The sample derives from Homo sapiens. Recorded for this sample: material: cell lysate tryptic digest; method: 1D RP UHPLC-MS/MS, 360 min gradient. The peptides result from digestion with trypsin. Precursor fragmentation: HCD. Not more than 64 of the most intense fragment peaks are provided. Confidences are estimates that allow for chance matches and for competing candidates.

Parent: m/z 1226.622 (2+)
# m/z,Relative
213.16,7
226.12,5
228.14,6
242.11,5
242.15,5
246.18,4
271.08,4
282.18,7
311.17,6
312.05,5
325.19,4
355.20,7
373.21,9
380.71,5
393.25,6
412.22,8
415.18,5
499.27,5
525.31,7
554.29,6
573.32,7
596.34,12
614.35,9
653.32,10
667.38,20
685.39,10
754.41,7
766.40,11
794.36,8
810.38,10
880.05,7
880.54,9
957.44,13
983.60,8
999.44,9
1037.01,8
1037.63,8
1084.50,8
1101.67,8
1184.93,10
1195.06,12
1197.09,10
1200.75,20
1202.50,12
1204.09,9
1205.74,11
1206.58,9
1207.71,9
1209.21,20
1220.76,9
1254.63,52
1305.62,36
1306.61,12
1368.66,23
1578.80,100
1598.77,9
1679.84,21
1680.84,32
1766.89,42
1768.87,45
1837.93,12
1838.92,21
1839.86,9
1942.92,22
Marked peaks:
- y2, 246.18
- y3, 393.25
- y6, 810.38
- y7, 957.44
- y10, 1254.63
- y11, 1368.66
- y13, 1578.80
- y14, 1679.84
- y15, 1766.89
- y16, 1837.93
- b3, 242.15
- b7, 614.35
- b8, 685.39
- b4-18, 311.17
- b6-18, 525.31
- b7-18, 596.34
- b8-18, 667.38
- b9-18, 754.41
- internal LN, 228.14
- internal PLN, 325.19
- internal ASLT, 373.21
- internal NPLS, 412.22
- y14 isotope, 1680.84
Suggested sequence: GIASLTAASTPLNPLSFQC[+57.0215]EFVK at M+1
Posterior probability: 90%
Other candidates: none
Molecular formula: C110H175N27O34S
Backbone bonds with an ion: 11 of 22
Source protein: Integrator complex subunit 7 (INTS7, Q9NVH2)
Position in protein: 600-622
Residues the ladder does not order: G1-A3, S4-A7, P11-L12, P14-S16, Q18-E20, V22-K23